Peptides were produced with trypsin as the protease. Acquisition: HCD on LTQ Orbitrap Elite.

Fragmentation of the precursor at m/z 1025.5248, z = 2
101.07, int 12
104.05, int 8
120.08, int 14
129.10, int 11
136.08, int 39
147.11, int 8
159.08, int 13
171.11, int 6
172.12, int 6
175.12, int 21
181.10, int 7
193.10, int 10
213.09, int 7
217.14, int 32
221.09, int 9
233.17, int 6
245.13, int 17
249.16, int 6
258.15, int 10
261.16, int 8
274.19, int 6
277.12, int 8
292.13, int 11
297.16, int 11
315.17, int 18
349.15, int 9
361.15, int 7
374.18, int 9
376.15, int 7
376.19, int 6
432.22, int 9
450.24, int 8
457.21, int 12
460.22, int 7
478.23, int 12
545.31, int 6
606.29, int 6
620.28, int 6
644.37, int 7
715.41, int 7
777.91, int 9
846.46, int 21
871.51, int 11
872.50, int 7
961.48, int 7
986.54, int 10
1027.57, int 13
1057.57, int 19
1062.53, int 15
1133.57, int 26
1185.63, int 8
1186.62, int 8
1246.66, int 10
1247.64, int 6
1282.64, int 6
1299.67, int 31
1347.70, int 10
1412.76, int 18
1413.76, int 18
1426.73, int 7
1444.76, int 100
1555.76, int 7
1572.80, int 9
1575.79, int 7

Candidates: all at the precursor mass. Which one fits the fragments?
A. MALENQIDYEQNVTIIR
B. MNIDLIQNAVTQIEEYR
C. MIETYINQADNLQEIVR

MIETYINQADNLQEIVR (C). Ion matches (b and y): 1 for A, 1 for B and 12 for C.

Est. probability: 99%
Assigned peaks: immonium Q at 101.07, immonium M at 104.05, immonium Y at 136.08, y1 at 175.12, a2 at 217.14, b2 at 245.13, y2 at 274.19, b3 at 374.18, b4-H2O at 457.21, b5-H2O at 620.28, y5 at 644.37, y7 at 871.51, y8 at 986.54, y9 at 1057.57, y10 at 1185.63, y11-NH3 at 1282.64, y11 at 1299.67, y12 at 1412.76, y12 iso1 at 1413.76, y13 at 1575.79